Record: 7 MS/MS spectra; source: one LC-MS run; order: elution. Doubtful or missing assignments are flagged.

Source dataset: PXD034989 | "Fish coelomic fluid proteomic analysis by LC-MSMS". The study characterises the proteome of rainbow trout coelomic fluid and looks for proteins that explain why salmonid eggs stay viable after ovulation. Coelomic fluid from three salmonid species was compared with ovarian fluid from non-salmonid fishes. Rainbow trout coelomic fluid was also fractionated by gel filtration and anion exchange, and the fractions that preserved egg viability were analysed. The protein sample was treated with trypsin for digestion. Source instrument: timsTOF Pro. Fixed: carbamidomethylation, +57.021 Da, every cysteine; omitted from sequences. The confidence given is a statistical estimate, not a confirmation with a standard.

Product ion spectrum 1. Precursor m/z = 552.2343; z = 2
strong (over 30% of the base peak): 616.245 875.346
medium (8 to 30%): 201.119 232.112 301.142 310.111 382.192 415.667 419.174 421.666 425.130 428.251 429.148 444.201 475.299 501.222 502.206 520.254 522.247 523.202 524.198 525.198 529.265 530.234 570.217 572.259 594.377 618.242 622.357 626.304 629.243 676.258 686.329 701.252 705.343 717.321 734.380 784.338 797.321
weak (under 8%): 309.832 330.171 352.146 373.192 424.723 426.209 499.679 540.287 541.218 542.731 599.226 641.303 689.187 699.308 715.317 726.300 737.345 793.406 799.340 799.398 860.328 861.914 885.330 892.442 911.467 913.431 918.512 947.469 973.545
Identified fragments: 444.20: y3 +HCK; 501.22: y4 +G; 616.25: y5 +D; 715.32: y6 +V; 875.35: y7 +C; 797.32: b7; 599.23: y5-NH3; 310.11: DGH internal; 373.19: ICV internal
Best candidate: DICVDGHCK
Confidence in the match: 0.99
Could also be: none found
Formula: C43H70N14O16S2
Calculated mass: 1102.4536 Da
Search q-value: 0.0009

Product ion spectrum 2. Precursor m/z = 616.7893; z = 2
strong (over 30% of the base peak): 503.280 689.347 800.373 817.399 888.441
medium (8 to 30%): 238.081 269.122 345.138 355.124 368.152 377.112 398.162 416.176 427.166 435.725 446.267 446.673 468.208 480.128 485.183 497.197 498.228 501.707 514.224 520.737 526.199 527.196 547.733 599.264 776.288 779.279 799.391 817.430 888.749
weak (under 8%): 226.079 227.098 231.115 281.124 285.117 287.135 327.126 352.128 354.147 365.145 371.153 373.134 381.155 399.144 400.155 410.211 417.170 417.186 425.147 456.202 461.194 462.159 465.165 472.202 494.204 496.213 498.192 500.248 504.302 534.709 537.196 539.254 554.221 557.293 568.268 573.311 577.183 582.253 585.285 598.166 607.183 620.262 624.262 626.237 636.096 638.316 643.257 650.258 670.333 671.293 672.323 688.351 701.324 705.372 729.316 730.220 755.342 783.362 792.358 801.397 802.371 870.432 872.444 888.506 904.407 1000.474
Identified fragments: 446.27: y4; 503.28: y5 +G; 689.35: y7 +AD; 817.40: y8 +Q; 888.44: y9 +A; 345.14: b3 +DTQ; 416.18: b4 +A; 672.32: y7-NH3; 799.39: y8-H2O; 800.37: y8-NH3; 870.43: y9-H2O; 435.73: y9-H2O 2+; 500.25: y10-NH3 2+; 327.13: b3-H2O; 398.16: b4-H2O; 399.14: b4-NH3; 373.13: DGAE internal
Best candidate: DTQAQADGAEVK
Confidence in the match: 0.90
Could also be: none found
Formula: C49H81N15O22
Calculated mass: 1231.5681 Da
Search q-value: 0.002

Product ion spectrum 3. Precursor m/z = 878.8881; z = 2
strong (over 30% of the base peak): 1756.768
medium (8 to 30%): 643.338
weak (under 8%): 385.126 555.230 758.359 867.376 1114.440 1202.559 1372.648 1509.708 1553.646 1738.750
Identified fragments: 643.34: y6; 758.36: y7 +D; 1202.56: y11; 1372.65: y13 +GI; 1509.71: y14 +H; 385.13: b3 +SCH; 555.23: b5 +GI; 1114.44: b10; 1553.65: b14; 1756.77: parent
Best candidate: SCHGIGNCLDPDNLGK
Confidence in the match: 0.90
Could also be: none found
Formula: C70H113N23O26S2
Calculated mass: 1755.7669 Da
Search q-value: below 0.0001

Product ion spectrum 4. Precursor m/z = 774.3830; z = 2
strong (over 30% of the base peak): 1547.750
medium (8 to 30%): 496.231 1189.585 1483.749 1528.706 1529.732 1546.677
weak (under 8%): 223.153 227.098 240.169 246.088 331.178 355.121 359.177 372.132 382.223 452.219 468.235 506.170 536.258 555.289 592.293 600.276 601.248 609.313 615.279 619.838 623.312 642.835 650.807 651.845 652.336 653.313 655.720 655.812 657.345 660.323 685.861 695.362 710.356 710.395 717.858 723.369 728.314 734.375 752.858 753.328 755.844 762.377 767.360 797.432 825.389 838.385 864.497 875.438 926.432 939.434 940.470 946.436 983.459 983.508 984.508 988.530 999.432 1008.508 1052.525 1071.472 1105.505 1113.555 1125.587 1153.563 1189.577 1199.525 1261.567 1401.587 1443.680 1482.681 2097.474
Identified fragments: 452.22: y4; 723.37: y7 +TGI; 838.39: y8 +D; 939.43: y9 +T; 1052.53: y10 +I; 1189.59: y11 +H; 651.85: y12 2+ +L; 246.09: b2 +NM; 359.18: b3 +L; 496.23: b4 +H; 609.31: b5 +I; 710.36: b6 +T; 825.39: b7 +D; 926.43: b8 +T; 983.46: b9 +G; 1153.56: b11 +IG; 650.81: b12 2+ +M(+15.99); 875.44: y9-CH4SO; 988.53: y10-CH4SO; 1125.59: y11-CH4SO; 619.84: y12-CH4SO 2+; 642.84: y12-H2O 2+; 592.29: b5-NH3; 331.18: a3; 468.24: a4; 1547.75: parent
Best candidate: NMLHITDTGIGM(+15.99)TK
Confidence in the match: 0.99
Could also be: none found
Formula: C64H110N18O22S2
Calculated mass: 1546.7483 Da
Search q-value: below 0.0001

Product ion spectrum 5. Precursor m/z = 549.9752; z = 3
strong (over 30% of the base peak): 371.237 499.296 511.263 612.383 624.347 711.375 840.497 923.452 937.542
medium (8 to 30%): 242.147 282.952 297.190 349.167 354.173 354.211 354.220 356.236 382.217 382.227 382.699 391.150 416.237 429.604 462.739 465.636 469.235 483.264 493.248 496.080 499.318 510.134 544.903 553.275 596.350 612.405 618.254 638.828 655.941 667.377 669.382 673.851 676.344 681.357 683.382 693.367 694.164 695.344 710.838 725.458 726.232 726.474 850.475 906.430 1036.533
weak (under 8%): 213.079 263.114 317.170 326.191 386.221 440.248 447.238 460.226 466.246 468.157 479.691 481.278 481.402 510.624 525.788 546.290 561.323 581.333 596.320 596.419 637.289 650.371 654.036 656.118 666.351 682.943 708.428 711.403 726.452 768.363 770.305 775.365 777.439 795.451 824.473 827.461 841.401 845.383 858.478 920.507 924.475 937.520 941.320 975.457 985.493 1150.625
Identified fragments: 371.24: y3 +PVR; 499.30: y4 +Q; 612.38: y5 +L; 725.46: y6 +L; 840.50: y7 +D; 937.54: y8 +P; 669.38: y12 2+; 382.22: b4; 511.26: b5 +E; 624.35: b6 +I; 711.38: b7 +S; 923.45: b9 +PD; 1036.53: b10 +L; 354.21: y3-NH3; 708.43: y6-NH3; 920.51: y8-NH3; 493.25: b5-H2O; 693.37: b7-H2O; 906.43: b9-NH3; 354.22: a4; 483.26: a5; 596.35: a6; 683.38: a7; 242.15: LQ internal
Best candidate: RPGAEISPDLLQPVR
Confidence in the match: 0.99
Could also be: none found
Formula: C72H122N22O22
Calculated mass: 1646.9104 Da
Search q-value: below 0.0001

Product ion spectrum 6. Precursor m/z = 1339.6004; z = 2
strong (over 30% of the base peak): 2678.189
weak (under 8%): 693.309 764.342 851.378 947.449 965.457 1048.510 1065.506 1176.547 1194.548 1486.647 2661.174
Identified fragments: 693.31: b6; 764.34: b7 +A; 851.38: b8 +S; 1065.51: b10 +LT; 1194.55: b11 +E; 1176.55: b11-H2O; 2678.19: parent
Best candidate: YTADELASLTEPTNEEICTEYTK
Confidence in the match: 0.60
Could also be: none found

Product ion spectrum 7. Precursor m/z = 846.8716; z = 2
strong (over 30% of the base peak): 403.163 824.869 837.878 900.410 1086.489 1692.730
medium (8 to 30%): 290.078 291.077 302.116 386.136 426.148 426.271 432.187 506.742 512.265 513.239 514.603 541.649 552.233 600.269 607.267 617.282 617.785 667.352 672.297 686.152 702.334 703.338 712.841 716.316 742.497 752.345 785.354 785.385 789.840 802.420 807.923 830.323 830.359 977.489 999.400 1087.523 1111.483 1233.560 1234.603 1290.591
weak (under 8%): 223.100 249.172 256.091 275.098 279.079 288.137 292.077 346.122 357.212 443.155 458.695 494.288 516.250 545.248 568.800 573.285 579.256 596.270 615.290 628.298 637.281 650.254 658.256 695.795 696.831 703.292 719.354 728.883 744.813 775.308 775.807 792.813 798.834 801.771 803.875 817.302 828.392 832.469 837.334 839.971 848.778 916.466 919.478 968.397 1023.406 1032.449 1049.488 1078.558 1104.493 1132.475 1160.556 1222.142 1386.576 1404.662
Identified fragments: 512.27: y4; 672.30: y5 +C; 785.39: y6 +L; 900.41: y7 +D; 1086.49: y8 +W; 1233.56: y9 +F; 617.28: y9 2+; 702.33: y11 2+ +LG; 290.08: b2 +CE; 403.16: b3 +L; 637.28: y10-NH3 2+; 1692.73: parent
Best candidate: CELGFWDLCYTTK
Confidence in the match: 0.99
Could also be: none found
Formula: C76H109N17O23S2
Calculated mass: 1691.7324 Da
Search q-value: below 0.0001